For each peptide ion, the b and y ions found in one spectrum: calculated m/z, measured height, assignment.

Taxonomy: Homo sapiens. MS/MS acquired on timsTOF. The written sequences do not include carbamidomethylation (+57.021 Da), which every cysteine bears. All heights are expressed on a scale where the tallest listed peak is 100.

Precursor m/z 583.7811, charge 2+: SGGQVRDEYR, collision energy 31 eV
330.141 : 88.2 (b_4+);
338.182 : 90.5 (y_2+);
429.209 : 37.0 (b_5+);
467.225 : 41.7 (y_3+);
582.252 : 28.3 (y_4+);
585.310 : 100.0 (b_6+);
700.337 : 54.3 (b_7+);
829.380 : 52.7 (b_8+);
992.443 : 51.2 (b_9+)

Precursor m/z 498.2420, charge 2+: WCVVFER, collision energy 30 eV
304.162 : 16.6 (y_2+);
347.117 : 38.8 (b_2+);
446.186 : 23.5 (b_3+);
451.230 : 48.8 (y_3+);
550.298 : 46.4 (y_4+);
649.367 : 70.5 (y_5+);
809.397 : 100.0 (y_6+)

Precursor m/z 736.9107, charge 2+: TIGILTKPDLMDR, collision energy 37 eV
272.160 : 66.9 (b_3+);
385.245 : 100.0 (b_4+);
746.350 : 94.8 (y_6+);
874.445 : 50.4 (y_7+);
1088.577 : 95.7 (y_9+)

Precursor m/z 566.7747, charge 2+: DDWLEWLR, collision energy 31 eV
288.203 : 28.0 (y_2+);
417.140 : 100.0 (b_3+);
474.282 : 50.5 (y_3+);
530.225 : 19.6 (b_4+);
603.325 : 73.4 (y_4+);
659.267 : 23.4 (b_5+);
716.409 : 86.4 (y_5+);
902.488 : 24.8 (y_6+)

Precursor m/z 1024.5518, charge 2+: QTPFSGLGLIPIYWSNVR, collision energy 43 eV
561.267 : 100.0 (b_5+);
618.288 : 46.7 (b_6+);
731.372 : 74.2 (b_7+);
788.394 : 28.3 (b_8+);
901.478 : 31.7 (b_9+);
1014.562 : 38.3 (b_10+);
1034.542 : 25.0 (y_8+);
1147.626 : 51.7 (y_9+);
1260.710 : 43.3 (y_10+);
1317.731 : 51.7 (y_11+)

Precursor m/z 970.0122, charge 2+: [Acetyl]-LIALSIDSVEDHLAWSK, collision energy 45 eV
269.186 : 31.3 (b_2+);
340.223 : 100.0 (b_3+);
420.224 : 55.2 (y_3+);
453.307 : 40.8 (b_4+);
491.261 : 15.4 (y_4+);
540.339 : 32.3 (b_5+);
604.345 : 36.8 (y_5+);
741.404 : 15.9 (y_6+);
768.450 : 31.3 (b_7+);
855.482 : 29.9 (b_8+);
856.431 : 39.3 (y_7+);
985.474 : 59.7 (y_8+);
1084.542 : 22.9 (y_9+);
1171.574 : 13.4 (y_10+);
1286.601 : 16.9 (y_11+);
1399.685 : 17.4 (y_12+);
1448.763 : 24.4 (b_13+);
1486.717 : 16.4 (y_13+);
1519.800 : 15.4 (b_14+);
1599.801 : 31.3 (y_14+);
1670.838 : 22.4 (y_15+)

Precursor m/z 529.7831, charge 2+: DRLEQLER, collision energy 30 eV
514.262 : 100.0 (b_4+);
545.304 : 50.7 (y_4+);
642.321 : 51.5 (b_5+);
674.347 : 37.5 (y_5+);
755.405 : 61.0 (b_6+);
787.431 : 100.0 (y_6+);
884.447 : 32.3 (b_7+)

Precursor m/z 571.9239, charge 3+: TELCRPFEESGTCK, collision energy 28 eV
231.098 : 38.9 (b_2+);
344.182 : 36.6 (b_3+);
465.213 : 48.6 (y_4+);
552.245 : 29.2 (y_5+);
605.780 : 16.7 (y_10++);
681.287 : 18.7 (y_6+);
685.795 : 31.5 (y_11++);
742.337 : 100.0 (y_12++);
806.858 : 19.8 (y_13++);
810.330 : 10.9 (y_7+);
1054.451 : 13.6 (y_9+);
1162.520 : 19.5 (b_9+)

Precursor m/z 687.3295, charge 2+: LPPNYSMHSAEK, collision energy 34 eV
422.240 : 100.0 (b_4+);
702.324 : 47.8 (y_6+);
789.356 : 35.9 (y_7+);
952.419 : 54.3 (y_8+);
1163.515 : 87.0 (y_10+);
1260.568 : 75.0 (y_11+)

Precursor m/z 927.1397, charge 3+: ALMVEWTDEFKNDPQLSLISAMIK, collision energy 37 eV
316.169 : 29.1 (b_3+);
544.280 : 33.3 (b_5+);
549.307 : 100.0 (y_5+);
600.855 : 91.5 (y_11++);
662.391 : 53.9 (y_6+);
730.359 : 34.2 (b_6+);
779.437 : 75.2 (y_14++);
790.359 : 40.2 (b_13++);
831.407 : 41.0 (b_7+);
862.507 : 57.3 (y_8+);
902.914 : 75.2 (b_15++);
975.591 : 42.7 (y_9+);
1002.972 : 70.9 (b_17++);
1025.530 : 83.7 (y_18++);
1103.649 : 51.3 (y_10+);
1118.570 : 48.7 (y_19++);
1159.572 : 79.5 (b_20++);
1183.091 : 47.9 (y_20++);
1200.702 : 35.9 (y_11+);
1232.625 : 53.0 (y_21++);
1298.145 : 41.0 (y_22++);
1579.710 : 35.0 (b_13+)